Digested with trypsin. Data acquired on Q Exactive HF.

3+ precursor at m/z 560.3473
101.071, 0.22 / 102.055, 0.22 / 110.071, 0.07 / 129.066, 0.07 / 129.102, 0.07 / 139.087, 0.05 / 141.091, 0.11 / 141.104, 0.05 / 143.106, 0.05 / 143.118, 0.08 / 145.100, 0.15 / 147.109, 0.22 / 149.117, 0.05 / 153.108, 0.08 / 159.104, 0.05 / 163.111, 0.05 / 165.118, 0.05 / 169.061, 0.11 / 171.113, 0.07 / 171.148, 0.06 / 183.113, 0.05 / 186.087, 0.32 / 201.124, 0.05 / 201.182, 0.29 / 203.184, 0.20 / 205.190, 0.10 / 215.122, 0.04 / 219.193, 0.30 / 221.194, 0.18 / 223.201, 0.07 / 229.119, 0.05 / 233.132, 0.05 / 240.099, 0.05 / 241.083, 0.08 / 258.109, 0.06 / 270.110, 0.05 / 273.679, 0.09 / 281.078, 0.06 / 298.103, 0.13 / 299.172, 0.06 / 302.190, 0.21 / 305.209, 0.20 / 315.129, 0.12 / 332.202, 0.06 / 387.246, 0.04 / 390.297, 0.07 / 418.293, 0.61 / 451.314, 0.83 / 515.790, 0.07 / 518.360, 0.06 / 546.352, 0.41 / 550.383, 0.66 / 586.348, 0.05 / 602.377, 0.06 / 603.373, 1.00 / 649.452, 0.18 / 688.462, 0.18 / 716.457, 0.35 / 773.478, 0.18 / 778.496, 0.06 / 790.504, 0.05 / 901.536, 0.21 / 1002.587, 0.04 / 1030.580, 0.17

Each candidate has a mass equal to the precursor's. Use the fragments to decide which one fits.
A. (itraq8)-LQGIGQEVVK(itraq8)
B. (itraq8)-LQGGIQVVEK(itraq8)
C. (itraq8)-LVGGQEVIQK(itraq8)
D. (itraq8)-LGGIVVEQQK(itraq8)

A = (itraq8)-LQGIGQEVVK(itraq8). The counts of b and y ions that match are 11 for A, 7 for B, 2 for C and 2 for D.

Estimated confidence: confident
Assigned peaks:
603.373,b3
451.314,y1
550.383,y2
418.293,b1
546.352,b2
716.457,b4
186.087,int. QG
102.055,immonium E
101.071,immonium Q
901.536,b6
305.209,tag ion
773.478,b5
649.452,y3
688.462,a4
1030.580,b7
315.129,int. GQE
143.118,int. GI-CO
171.113,int. GI
390.297,a1
778.496,y4
299.172,int. QGI
518.360,a2
258.109,int. QE
586.348,b3-NH3
240.099,int. QE-H2O
1002.587,a7